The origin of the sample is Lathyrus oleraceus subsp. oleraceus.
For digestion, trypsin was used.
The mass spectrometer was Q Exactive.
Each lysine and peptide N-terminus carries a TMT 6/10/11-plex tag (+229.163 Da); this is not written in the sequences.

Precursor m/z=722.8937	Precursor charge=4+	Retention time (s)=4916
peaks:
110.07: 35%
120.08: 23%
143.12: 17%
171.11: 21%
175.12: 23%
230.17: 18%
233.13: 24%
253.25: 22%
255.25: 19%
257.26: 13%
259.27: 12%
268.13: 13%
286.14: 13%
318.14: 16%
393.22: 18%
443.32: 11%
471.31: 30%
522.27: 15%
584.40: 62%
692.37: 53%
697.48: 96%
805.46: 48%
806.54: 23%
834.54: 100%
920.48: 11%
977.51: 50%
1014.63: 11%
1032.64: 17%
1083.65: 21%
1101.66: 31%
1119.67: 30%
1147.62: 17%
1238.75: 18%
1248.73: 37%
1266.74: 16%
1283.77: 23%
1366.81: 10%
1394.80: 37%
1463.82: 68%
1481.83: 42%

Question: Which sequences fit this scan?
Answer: AGILLHPTSFQSPYGIGDLGIEAFR (very strong, 99%)

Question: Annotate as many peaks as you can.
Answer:
* 834.54 = b6
* 697.48 = b5
* 1463.82 = b12-H2O
* 584.40 = b4
* 692.37 = y6
* 977.51 = y9
* 805.46 = y7
* 1481.83 = b12
* 1394.80 = b11
* 1248.73 = b10-H2O
* 110.07 = Imm-H
* 1101.66 = b9-H2O
* 471.31 = b3
* 1119.67 = b9
* 120.08 = Imm-F
* 175.12 = y1
* 806.54 = a6
* 171.11 = internal GI
* 230.17 = intact tag
* 1238.75 = a10
* 393.22 = y3
* 143.12 = internal GI-CO
* 1032.64 = b8
* 1147.62 = y11
* 318.14 = internal PYG
* 1266.74 = b10
* 522.27 = y4
* 286.14 = internal PTS
* 268.13 = internal PTS-H2O
* 920.48 = y8
* 1014.63 = b8-H2O
* 443.32 = a3
* 1366.81 = a11

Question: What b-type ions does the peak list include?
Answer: b3, b4, b5, b6, b8, b9, b10, b11 and b12.

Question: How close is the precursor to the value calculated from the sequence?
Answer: The expected m/z is 722.8932, making the error +0.8 ppm.

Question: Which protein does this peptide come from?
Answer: 4-alpha-glucanotransferase (KIW84_052095, A0A9D5ABI3, Pisum sativum), residues 76 to 100.

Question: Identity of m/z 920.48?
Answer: The peak at m/z 920.48 is y8: the last 8 residues (DLGIEAFR), charge 1+.